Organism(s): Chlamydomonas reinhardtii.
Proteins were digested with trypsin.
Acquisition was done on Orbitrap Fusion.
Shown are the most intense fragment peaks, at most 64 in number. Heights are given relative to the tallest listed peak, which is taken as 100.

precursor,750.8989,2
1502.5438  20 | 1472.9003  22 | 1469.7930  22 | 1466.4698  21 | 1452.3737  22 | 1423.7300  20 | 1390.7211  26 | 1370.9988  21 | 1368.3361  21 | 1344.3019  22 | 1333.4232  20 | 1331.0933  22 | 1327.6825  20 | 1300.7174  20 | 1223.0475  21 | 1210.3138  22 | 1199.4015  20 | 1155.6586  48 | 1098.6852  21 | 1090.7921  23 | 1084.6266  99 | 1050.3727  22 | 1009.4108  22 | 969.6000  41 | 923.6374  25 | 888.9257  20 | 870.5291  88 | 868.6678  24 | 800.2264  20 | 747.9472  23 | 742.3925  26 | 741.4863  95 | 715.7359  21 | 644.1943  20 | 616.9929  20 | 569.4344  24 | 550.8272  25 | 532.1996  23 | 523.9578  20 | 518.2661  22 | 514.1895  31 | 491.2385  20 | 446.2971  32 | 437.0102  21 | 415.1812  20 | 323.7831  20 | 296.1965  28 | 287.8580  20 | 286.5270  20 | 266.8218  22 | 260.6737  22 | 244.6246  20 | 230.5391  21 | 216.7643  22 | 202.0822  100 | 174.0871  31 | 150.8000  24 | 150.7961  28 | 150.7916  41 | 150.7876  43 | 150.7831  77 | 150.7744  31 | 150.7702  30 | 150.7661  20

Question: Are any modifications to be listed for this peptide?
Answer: None.

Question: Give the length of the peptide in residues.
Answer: It contains 15 residues.

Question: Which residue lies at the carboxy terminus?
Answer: Lysine (K)

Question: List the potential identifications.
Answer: NSGSADVEPVVTVVK
Estimated probability: 0.99
Could also be: n/a

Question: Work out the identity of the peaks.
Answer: 446.2971 y4, 741.4863 y7, 870.5291 y8, 969.6000 y9, 1084.6266 y10, 1155.6586 y11, 202.0822 b2, 532.1996 b6, 514.1895 b6-H2O, 174.0871 a2, 742.3925 prec-NH3(2+), 296.1965 int(PVV), 415.1812 int(ADVE)

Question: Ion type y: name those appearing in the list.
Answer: y4, y7, y8, y9, y10 and y11.

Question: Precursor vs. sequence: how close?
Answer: Calculated m/z 750.8988 implies an error of +0.1 ppm.